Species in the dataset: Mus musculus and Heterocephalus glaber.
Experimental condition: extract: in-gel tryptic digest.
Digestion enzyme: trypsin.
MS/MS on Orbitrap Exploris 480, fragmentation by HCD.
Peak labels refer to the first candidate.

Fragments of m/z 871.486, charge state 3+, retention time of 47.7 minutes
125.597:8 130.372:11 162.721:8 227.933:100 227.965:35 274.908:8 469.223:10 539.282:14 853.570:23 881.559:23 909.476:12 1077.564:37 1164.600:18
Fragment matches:
909.48: y7
1077.56: y9
539.28: y9^2
1164.60: y10
881.56: b8
853.57: a8
Sequence: RLKAELGIPLEEVSPAEIDYITR
Assignment confidence: 0.60